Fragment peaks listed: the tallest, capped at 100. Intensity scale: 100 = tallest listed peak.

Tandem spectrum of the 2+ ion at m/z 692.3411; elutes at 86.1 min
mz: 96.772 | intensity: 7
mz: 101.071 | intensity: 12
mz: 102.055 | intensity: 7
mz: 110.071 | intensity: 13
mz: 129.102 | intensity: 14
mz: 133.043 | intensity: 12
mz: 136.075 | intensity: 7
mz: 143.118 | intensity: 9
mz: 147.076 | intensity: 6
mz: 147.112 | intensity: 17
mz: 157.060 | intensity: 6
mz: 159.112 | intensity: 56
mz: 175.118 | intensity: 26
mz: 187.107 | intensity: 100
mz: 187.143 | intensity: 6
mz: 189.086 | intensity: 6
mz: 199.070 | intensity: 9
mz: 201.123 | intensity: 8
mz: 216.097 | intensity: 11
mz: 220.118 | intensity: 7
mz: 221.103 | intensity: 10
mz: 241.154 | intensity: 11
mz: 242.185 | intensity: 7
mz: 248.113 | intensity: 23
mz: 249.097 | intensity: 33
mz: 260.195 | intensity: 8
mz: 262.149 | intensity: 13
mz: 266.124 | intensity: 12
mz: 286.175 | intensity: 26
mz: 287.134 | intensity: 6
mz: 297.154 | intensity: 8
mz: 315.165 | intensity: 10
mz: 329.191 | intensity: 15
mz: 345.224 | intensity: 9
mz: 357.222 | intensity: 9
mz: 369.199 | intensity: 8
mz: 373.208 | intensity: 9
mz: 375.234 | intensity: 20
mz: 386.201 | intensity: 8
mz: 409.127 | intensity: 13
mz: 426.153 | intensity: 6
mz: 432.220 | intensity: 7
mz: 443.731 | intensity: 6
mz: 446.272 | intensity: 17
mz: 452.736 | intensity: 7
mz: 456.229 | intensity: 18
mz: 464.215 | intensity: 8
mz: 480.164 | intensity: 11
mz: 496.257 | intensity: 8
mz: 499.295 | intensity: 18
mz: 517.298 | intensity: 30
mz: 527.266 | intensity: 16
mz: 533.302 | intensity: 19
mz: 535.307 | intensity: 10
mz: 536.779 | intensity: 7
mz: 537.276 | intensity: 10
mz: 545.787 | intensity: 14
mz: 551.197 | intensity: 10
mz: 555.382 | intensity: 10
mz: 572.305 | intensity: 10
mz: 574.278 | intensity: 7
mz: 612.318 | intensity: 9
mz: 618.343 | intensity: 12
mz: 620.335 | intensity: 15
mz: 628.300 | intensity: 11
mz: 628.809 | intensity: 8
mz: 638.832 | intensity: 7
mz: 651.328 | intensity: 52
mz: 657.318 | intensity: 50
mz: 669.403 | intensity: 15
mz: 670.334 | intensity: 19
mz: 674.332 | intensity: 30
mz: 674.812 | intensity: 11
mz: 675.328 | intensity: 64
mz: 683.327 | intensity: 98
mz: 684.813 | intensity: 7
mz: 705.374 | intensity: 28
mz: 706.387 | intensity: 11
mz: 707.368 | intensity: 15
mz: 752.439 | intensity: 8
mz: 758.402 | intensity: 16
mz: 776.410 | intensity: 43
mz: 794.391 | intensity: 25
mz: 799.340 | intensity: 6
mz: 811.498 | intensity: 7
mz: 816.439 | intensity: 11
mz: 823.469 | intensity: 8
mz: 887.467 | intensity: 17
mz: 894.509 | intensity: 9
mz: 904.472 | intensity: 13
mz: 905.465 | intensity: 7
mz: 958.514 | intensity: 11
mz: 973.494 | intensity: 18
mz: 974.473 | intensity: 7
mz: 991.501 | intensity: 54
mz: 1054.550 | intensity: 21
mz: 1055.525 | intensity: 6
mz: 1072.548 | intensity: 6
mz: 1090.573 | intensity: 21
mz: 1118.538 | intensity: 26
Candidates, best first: {"QHC(cam)AAM(ox)GIGIGPR": "90%"}
Formula: C56H94N20O17S2; Monoisotopic mass: 1382.6547 Da; Error: +9.3 ppm; Matched intensity: 25%; Backbone bonds with an ion: 9 of 12; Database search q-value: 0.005; Measured neutral mass: 1382.668 Da; Residues whose order the peaks leave open: G7-I8, G9-I10, G11-P12
Identified fragments:
101.071  a1
110.071  Imm-H
133.043  Imm-C(cam)
175.118  y1
248.113  b2-H2O
249.097  b2-NH3
266.124  b2
329.191  y3
409.127  b3-NH3
426.153  b3
480.164  b4-NH3
499.295  y5
551.197  b5-NH3
628.300  y12 2+
669.403  y7
683.327  parent-H2O 2+
752.439  y8-CH4SO
816.439  y8
823.469  y9-CH4SO
887.467  y9
894.509  y10-CH4SO
958.514  y10
1118.538  y11

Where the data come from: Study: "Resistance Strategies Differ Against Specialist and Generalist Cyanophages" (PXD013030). Recorded for this sample: organism: Synechococcus; treatment: cyanophage infection. Cleavage enzyme: trypsin. The mass spectrometer used was Q Exactive, with HCD as the fragmentation method.